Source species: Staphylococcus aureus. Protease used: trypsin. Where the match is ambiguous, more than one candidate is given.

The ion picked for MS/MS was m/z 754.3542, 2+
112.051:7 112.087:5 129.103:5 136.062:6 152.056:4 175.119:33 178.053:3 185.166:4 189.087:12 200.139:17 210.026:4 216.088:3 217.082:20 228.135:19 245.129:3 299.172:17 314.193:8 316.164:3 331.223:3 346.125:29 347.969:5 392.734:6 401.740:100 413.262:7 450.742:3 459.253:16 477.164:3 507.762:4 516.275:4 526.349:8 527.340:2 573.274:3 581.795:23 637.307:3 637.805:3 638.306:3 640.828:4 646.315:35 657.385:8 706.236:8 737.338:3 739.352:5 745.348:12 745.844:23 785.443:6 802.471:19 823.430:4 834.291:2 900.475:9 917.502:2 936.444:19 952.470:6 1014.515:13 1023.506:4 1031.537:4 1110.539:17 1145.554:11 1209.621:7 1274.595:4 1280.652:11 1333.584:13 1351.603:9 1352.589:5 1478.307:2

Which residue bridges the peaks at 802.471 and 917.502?
Here the gap is 115.031, a match for aspartate (D) with its residue mass of 115.027.

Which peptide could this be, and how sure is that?
SEEMNDQMLVRR (99%)

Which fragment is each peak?
401.740,y6(2+)
646.315,y10(2+)
175.119,y1
346.125,b3
745.844,precursor-NH3(2+)
581.795,y9(2+)
217.082,b2
802.471,y6
459.253,y7(2+)
1014.515,y8-NH3
1333.584,b11
745.348,precursor-H2O(2+)
189.087,a2
1145.554,y9-NH3
900.475,y7-NH3
526.349,y4-NH3
706.236,b6
314.193,y2-NH3
657.385,y5-NH3
413.262,y3-NH3
785.443,y6-NH3
112.087,imm(R-NH3)
1274.595,y10-NH3
507.762,y8-NH3(2+)
1031.537,y8
516.275,y8(2+)
450.742,y7-NH3(2+)
638.306,y10-NH3(2+) 13C
477.164,b4
331.223,y2
637.805,y10-NH3(2+)
637.307,y10-H2O(2+)
834.291,b7
917.502,y7

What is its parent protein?
Lysine--tRNA ligase (lysS, Q53638), residues 2 to 13; the same sequence is also encoded elsewhere (other genes: 2).

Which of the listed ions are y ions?
y1, y2, y6, y7, y8, y9 and y10.

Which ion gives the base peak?
The ion at m/z 401.740 is y6(2+), corresponding to the last 6 residues (QMLVRR), charge 2+.

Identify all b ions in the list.
b2, b3, b4, b6, b7 and b11.